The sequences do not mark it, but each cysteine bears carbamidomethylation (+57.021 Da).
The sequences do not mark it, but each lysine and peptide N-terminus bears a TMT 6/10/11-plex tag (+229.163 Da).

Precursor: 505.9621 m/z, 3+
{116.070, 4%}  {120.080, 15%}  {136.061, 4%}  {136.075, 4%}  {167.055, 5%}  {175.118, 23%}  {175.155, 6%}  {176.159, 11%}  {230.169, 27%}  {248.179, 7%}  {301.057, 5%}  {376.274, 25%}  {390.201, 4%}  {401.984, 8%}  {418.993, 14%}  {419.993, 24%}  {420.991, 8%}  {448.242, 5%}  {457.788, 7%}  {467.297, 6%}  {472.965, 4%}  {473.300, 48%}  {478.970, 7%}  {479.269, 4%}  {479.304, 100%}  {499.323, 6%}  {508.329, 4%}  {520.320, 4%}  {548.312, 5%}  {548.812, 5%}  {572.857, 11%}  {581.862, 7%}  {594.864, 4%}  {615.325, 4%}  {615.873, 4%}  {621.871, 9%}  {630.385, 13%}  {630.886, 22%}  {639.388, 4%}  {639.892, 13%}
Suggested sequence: S[+79.9663]KEIVFVR
Match confidence: firm
Alternatives: -
Modified residues: phosphorylation on S1 | Formula: C61[13C]8H117N14[15N]2O19P | Calculated mass: 1514.8628 Da | Precursor error: +1.1 ppm | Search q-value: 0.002 | Species: Clostridium acetobutylicum
Marked peaks:
120.080: imm. F
175.118: y1
230.169: whole tag
473.300: precursor-H3PO4^3+
499.323: b5-H3PO4^2+
520.320: y4
548.312: b5^2+
548.812: b5^2+ 13C
572.857: b6-H3PO4^2+

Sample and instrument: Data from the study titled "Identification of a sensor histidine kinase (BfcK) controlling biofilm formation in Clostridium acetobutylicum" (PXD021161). This one is from Clostridium acetobutylicum. Recorded for this sample: medium: P2 fermentation medium. Peptides were produced with trypsin as the protease. Instrument used: Q Exactive. Fragmentation used: HCD.